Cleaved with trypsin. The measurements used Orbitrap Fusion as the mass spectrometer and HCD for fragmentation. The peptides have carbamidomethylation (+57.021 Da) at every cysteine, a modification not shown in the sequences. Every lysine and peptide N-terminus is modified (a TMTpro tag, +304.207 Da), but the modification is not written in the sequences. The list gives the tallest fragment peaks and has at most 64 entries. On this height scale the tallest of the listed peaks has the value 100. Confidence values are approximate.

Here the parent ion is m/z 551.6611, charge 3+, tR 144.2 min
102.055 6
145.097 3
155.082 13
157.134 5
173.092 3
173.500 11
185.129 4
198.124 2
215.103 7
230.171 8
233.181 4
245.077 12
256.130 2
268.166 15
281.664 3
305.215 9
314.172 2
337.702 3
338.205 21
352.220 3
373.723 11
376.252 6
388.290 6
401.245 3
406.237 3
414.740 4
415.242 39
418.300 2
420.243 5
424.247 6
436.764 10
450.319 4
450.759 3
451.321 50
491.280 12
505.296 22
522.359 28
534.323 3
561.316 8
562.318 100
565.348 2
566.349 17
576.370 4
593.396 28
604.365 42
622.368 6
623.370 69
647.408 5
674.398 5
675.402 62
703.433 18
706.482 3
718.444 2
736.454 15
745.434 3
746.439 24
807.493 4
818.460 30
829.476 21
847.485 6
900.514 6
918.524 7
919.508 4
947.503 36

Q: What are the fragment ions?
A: 451.321 y1, 522.359 y2, 593.396 y3, 706.482 y4, 376.252 b1, 505.296 b2, 604.365 b3, 703.433 b4, 818.460 b5, 947.503 b6, 576.370 a3, 919.508 a6, 314.172 int VVD, 102.055 Imm-E, 305.215 tag ion

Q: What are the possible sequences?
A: AEVVDEIAAK
Est. probability: 99%
Looks chimeric with: DAALATALGDK (3+, m/z 551.99): 491.280 b2, 562.318 b3, 566.349 y2, 623.370 y3, 675.402 b4, 736.454 y4, 746.439 b5, 807.493 y5, 847.485 b6, 918.524 b7